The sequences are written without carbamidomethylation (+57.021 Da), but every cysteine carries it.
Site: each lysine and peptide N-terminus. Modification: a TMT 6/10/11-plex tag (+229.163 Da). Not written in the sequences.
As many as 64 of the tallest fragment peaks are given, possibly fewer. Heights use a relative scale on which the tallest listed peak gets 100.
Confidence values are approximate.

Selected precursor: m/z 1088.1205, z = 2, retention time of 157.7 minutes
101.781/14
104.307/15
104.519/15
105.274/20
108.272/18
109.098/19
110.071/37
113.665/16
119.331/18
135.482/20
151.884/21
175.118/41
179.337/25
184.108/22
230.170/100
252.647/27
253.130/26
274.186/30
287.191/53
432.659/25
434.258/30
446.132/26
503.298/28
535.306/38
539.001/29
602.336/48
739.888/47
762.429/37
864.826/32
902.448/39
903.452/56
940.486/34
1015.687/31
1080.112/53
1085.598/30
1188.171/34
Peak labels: y1 (175.12) | y2 (274.19) | b1 (287.19) | b2 (434.26) | b3 (535.31) | b5 (762.43) | intact tag (230.17)
Interpretation: GFTLNDAANSLLIITQVR, probability 90%
Modifications: only the fixed ones; Molecular formula: C94[13C]4H164N25[15N]O29; Calculated monoisotopic mass: 2174.2262 Da; Precursor mass error: +0.1 ppm; Cleavages seen: 6 of 17; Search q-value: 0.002; Protein match: PROP1-like PPR domain-containing protein (LRPPRC, A0ABI7XU63); Position in protein: 1109-1126; Taxon: Felis catus; Observed mass: 2174.226 Da; Order taken from the database: L4-N5, D6-Q16

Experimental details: The sample was prepared from Felis catus. Sample details: material: kidney cortex. Digestion protease: trypsin. The data come from Orbitrap Fusion Lumos.